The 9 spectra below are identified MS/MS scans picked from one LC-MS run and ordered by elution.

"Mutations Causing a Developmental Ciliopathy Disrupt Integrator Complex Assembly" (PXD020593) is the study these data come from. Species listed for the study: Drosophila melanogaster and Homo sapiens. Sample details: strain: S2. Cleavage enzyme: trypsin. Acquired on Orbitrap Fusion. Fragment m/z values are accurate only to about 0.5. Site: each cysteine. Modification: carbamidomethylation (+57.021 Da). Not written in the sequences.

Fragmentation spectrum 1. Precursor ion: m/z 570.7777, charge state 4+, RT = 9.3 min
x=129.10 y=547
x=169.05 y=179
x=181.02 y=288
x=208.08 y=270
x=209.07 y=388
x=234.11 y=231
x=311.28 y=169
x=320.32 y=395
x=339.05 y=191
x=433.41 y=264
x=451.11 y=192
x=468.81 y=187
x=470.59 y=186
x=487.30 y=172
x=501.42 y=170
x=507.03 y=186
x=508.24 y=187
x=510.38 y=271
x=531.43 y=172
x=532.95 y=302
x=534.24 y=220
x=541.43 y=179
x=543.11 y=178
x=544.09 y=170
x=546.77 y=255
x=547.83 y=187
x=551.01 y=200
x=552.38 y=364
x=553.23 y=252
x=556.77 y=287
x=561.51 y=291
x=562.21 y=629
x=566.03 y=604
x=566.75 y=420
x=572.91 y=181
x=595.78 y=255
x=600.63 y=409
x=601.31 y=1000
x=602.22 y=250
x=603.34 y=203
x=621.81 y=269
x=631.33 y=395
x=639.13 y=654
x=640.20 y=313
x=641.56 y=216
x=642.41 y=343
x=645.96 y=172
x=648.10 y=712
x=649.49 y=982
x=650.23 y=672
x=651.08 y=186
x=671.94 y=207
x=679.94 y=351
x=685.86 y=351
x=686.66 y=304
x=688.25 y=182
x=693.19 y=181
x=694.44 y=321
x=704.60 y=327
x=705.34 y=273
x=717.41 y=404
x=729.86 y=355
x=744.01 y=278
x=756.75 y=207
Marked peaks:
y2+ +SK 234.11
y6+ 639.13
y6++ 320.32
y12++ 688.25
y13++ +H 756.75
y18+++ 648.10
y19+++ +I 685.86
b3+ +QPI 339.05
y1-H2O+ 129.10
b2-H2O+ 208.08
b14-H2O++ 744.01
y6+ isotope 640.20
Possible identities:
#1 QPIGTDGVHDRDNVHPGNHSK - 0.99
Protein: ATP-dependent RNA helicase Ddx1 (Ddx1, Q9VNV3); Residues: 461-481; Organism: Drosophila melanogaster

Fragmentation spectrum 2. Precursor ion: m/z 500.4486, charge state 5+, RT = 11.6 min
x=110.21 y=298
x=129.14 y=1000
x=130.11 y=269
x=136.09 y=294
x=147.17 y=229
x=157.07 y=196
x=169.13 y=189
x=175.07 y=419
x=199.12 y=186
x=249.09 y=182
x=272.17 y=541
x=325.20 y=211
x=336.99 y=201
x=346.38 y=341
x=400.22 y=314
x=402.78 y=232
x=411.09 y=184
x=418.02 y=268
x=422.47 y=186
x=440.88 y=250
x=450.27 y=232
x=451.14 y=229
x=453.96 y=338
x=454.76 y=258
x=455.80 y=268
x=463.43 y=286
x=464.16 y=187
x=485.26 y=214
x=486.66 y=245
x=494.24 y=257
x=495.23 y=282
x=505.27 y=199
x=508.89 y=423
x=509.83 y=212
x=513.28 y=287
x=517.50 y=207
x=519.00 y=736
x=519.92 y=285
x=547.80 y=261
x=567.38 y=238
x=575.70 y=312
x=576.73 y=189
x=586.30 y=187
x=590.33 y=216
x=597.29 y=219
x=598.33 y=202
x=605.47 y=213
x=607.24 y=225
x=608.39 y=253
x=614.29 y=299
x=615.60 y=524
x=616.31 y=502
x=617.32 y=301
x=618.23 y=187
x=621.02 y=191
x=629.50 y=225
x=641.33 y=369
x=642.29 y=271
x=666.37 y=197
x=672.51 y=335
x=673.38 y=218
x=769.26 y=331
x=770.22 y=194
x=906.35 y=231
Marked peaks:
y1+ +R 175.07
y2+ +P 272.17
y3+ +Q 400.22
y4+ +L 513.28
y5+ +Q 641.33
y6+ +Q 769.26
y7+ +H 906.35
y7++ 453.96
y9++ +VQ 567.38
y10++ +P 615.60
y11++ +T 666.37
b3++ +QAH 169.13
y1-H2O+ 157.07
y4-H2O+ 495.23
y6+ isotope 770.22
Possible identities:
#1 QAHMM[+15.9949]SSHQLTPVQHQQLQPR - 0.85
#2 QAHM[+15.9949]MSSHQLTPVQHQQLQPR - 0.15

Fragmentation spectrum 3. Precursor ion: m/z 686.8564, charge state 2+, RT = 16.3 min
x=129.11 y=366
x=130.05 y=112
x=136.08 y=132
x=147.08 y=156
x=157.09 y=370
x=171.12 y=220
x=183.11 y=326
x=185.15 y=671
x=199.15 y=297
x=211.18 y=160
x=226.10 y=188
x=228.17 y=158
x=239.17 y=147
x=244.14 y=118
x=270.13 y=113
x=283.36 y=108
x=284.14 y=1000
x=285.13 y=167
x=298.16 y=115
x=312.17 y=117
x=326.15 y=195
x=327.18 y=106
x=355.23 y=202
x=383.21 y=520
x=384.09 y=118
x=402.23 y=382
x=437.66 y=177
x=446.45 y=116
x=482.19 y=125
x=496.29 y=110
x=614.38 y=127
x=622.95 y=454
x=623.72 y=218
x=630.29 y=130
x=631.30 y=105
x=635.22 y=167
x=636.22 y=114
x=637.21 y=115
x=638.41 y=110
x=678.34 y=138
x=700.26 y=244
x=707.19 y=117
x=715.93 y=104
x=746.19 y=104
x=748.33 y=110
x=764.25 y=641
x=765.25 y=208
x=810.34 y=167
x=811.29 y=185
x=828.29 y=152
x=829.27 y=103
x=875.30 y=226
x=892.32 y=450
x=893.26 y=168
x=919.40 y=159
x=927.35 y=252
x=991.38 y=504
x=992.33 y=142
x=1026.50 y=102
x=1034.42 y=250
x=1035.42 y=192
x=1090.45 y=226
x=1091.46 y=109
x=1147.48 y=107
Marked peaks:
y1+ +K 147.08
y6+ 635.22
y7+ +I 748.33
y9+ +GN 919.40
y10+ +D 1034.42
y11+ +L 1147.48
y12++ +P 622.95
b2+ +GA 129.11
b3+ +P 226.10
b11+ 1026.50
y2-H2O+ 228.17
y10+ isotope 1035.42
Possible identities:
#1 GAPLDGNISNSTVK - 0.90

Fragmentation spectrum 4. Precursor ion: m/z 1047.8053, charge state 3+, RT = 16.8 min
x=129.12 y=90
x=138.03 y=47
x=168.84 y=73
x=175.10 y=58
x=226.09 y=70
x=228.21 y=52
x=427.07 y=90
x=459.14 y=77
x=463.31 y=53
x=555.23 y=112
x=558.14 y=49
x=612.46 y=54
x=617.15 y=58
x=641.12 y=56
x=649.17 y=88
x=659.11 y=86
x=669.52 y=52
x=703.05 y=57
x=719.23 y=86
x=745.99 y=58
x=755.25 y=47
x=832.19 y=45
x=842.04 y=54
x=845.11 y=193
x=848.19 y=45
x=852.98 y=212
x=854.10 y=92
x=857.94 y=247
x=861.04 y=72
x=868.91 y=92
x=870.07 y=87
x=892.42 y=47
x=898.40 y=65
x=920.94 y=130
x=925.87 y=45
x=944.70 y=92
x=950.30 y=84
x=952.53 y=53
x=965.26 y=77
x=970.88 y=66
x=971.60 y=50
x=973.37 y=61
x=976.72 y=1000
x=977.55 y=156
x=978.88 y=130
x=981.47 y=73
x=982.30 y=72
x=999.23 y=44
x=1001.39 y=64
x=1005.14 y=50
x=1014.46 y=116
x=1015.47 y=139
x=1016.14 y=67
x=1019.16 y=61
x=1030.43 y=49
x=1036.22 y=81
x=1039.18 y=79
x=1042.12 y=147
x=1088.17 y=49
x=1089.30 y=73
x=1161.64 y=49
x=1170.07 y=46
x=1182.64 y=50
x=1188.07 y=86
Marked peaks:
y1+ +R 175.10
y3+ +HF 459.14
y5+ +AE 659.11
y7+ +AD 845.11
y9+ +NE 1088.17
y15++ 852.98
y17++ +KE 981.47
y25+++ 976.72
b12++ 719.23
b14++ +PE 832.19
b14+++ 555.23
b8-H2O+ 848.19
Possible identities:
#1 VDPAEEKPQWKEPESSTDNEADAEHFR - 0.90
Protein: Nucleosome assembly protein NAP-1 (Nap1, Q24150); Residues: 104-130; Organism: Drosophila melanogaster

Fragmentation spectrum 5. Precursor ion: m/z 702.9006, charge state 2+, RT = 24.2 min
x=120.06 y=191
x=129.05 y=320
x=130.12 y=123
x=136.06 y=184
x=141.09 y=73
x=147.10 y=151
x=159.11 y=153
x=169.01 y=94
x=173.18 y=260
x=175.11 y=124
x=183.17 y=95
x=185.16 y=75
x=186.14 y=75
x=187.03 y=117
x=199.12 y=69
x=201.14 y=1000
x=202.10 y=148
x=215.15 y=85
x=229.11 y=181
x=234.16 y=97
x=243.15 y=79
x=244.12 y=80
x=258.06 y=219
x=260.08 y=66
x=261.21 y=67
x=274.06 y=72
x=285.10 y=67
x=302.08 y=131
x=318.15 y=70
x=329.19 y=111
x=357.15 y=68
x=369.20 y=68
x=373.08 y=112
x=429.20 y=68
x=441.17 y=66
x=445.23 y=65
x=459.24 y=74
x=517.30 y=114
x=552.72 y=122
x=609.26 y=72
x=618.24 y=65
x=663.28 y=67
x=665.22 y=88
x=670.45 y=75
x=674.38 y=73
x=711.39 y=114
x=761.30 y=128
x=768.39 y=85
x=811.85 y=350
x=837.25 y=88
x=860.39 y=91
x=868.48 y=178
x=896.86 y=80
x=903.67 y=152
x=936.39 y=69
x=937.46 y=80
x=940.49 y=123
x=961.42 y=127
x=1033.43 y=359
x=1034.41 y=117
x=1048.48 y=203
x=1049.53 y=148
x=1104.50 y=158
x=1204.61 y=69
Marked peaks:
y1+ +K 147.10
y2+ +S 234.16
y6+ 674.38
y7+ +S 761.30
y8+ +V 860.39
y9+ +T 961.42
y10+ +S 1048.48
y12+ +GV 1204.61
b2+ +SL 201.14
b3+ +G 258.06
b4+ +V 357.15
y1-H2O+ 129.05
y4-NH3+ 429.20
b2-H2O+ 183.17
a2+ 173.18
a4+ 329.19
a6+ 517.30
y10+ isotope 1049.53
Possible identities:
#1 SLGVSTVSVEIVSK - 0.99

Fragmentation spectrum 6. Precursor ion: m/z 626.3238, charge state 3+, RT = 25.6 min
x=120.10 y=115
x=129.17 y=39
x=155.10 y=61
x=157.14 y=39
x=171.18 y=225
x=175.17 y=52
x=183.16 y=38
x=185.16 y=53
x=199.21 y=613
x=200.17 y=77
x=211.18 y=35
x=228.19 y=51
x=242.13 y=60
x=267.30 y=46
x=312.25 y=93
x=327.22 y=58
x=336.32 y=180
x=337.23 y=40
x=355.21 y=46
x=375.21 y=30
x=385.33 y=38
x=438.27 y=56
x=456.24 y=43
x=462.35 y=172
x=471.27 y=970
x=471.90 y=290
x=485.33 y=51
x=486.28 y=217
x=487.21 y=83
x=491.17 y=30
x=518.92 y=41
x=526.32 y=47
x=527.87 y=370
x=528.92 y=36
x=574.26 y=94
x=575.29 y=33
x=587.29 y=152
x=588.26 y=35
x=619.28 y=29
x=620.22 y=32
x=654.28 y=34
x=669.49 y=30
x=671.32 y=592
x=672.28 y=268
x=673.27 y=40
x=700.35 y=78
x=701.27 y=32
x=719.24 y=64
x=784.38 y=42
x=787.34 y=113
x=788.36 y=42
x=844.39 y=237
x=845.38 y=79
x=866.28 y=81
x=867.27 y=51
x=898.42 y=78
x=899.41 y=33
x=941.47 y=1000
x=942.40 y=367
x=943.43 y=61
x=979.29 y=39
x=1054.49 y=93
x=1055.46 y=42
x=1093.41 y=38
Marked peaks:
y1+ +R 175.17
y4+ +LQA 487.21
y5+ +S 574.26
y6+ +P 671.32
y6++ 336.32
y7+ +L 784.38
y8+ +N 898.42
b4+ 491.17
b6+ +EV 719.24
b7+ +F 866.28
b8+ +L 979.29
b9+ +N 1093.41
y6-NH3+ 654.28
immonium F 120.10
y5+ isotope 575.29
y6+ isotope 672.28
b7+ isotope 867.27
y8+ isotope 899.41
Possible identities:
#1 SCKDEVFLNLPSLQAR - 0.90
Protein: Transcription initiation factor TFIID subunit 4 (Taf4, P47825); Residues: 706-721; Organism: Drosophila melanogaster

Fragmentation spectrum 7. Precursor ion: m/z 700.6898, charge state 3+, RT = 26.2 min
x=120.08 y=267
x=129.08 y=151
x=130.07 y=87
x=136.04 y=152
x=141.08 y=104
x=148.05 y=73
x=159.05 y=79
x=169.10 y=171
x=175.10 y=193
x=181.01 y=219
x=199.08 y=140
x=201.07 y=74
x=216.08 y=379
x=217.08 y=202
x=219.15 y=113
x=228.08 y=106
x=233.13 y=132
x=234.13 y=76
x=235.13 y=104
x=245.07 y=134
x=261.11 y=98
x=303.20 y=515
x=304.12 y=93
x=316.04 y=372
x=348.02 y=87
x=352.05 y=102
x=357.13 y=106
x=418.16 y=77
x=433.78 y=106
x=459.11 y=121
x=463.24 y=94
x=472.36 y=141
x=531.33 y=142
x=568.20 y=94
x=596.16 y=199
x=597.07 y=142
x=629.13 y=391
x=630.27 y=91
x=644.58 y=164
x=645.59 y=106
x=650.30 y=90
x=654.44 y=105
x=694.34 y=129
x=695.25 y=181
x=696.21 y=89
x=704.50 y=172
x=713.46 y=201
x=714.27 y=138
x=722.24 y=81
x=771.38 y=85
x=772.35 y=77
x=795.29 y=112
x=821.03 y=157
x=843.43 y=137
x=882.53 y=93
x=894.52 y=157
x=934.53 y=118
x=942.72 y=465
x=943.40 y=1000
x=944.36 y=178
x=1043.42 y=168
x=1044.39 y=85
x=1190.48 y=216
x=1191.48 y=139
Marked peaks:
y1+ +R 175.10
y2+ +K 303.20
y3+ +D 418.16
y4+ +L 531.33
y5+ +Y 694.34
y6+ +T 795.29
y8+ +TF 1043.42
y9+ +F 1190.48
y12++ +DHV 771.38
y13++ +V 821.03
y14++ +F 894.52
y15++ +P 943.40
y15+++ 629.13
b2+ +SQ 216.08
b2-NH3+ 199.08
immonium F 120.08
immonium Y 136.04
y8+ isotope 1044.39
y9+ isotope 1191.48
Possible identities:
#1 SQPFVDHVFTFTYLDKR - 0.99
Protein: Ribosome biogenesis protein BRX1 homolog (CG11583, Q9VZE6); Residues: 190-206; Organism: Drosophila melanogaster

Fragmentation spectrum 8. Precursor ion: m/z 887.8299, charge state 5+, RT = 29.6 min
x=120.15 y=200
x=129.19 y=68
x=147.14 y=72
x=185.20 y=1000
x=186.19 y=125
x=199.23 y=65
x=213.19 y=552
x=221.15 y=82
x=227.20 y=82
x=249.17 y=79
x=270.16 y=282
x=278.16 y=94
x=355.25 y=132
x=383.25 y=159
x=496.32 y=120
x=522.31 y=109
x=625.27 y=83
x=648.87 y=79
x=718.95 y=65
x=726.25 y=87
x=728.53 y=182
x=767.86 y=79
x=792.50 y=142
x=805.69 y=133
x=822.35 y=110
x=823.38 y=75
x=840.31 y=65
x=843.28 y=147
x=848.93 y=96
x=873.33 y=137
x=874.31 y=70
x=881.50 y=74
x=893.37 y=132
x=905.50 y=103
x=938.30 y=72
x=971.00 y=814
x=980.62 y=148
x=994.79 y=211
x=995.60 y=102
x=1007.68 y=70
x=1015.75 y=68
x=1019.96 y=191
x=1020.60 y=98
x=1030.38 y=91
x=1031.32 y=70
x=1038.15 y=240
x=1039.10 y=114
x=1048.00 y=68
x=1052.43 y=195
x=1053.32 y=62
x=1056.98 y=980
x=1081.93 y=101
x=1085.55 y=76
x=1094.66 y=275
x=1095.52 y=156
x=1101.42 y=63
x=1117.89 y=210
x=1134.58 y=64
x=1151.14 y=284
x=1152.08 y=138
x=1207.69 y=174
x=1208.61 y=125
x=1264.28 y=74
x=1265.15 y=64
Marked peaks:
y1+ +K 147.14
y2+ +M 278.16
y4+ +LM 522.31
y6++ +QD 383.25
y7+ +G 822.35
y8+ +A 893.37
y9+ +H 1030.38
y10+ +A 1101.42
y13++ +STF 718.95
y17++ 980.62
y18++ +D 1038.15
y19++ +L 1094.66
y20++ +L 1151.14
y20+++ 767.86
y21++ +I 1207.69
y21+++ 805.69
y22++ +I 1264.28
y22+++ 843.28
y30+++ 1117.89
b2+ +IV 213.19
b10+ 1085.55
y1-H2O+ 129.19
a2+ 185.20
immonium F 120.15
y7+ isotope 823.38
y9+ isotope 1031.32
Possible identities:
#1 IVFTGEGDHEPESQPGDIIILLDEKEHSTFAHAGQDLMMK - 0.90
Protein: DnaJ-like-2, isoform A (Droj2, Q9VFV9); Residues: 228-267; Organism: Drosophila melanogaster

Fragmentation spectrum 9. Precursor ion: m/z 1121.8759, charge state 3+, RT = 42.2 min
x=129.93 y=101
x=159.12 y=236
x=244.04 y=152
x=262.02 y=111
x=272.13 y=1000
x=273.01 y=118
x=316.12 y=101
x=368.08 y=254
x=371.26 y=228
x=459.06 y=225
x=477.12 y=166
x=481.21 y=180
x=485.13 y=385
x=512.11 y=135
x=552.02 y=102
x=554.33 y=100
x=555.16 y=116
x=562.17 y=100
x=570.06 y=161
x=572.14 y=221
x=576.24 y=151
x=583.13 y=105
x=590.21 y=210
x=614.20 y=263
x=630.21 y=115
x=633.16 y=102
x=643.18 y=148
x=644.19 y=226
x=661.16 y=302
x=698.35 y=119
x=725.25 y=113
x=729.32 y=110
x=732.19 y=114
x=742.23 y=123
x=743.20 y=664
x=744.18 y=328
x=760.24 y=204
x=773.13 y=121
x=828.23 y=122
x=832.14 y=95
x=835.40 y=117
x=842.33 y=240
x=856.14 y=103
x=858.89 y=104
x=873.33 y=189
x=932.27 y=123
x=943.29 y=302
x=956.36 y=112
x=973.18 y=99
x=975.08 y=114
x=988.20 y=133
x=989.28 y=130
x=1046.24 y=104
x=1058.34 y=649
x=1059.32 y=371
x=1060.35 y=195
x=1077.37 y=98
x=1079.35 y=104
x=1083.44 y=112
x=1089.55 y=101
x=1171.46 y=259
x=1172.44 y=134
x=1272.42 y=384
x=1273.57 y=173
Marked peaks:
y2+ +PR 272.13
y3+ +V 371.26
y4+ +N 485.13
y5+ +E 614.20
y6+ +E 743.20
y7+ +V 842.33
y8+ +T 943.29
y9+ +D 1058.34
y10+ +L 1171.46
y11+ +T 1272.42
b2+ +CT 262.02
b4+ +NT 477.12
b5+ +L 590.21
b6+ +A 661.16
b7+ +V 760.24
b8+ +L 873.33
y6-H2O+ 725.25
b2-H2O+ 244.04
b4-H2O+ 459.06
b5-H2O+ 572.14
b6-H2O+ 643.18
b6-NH3+ 644.19
b7-H2O+ 742.23
b10-H2O+ 1083.44
a5+ 562.17
a6+ 633.16
y6+ isotope 744.18
y9+ isotope 1059.32
y10+ isotope 1172.44
y11+ isotope 1273.57
Possible identities:
#1 CTNTLAVLDLETMTWENVTLDTVEENVPR - 0.99
Protein: Host cell factor (Hcf, Q9V4C8); Residues: 333-361; Organism: Drosophila melanogaster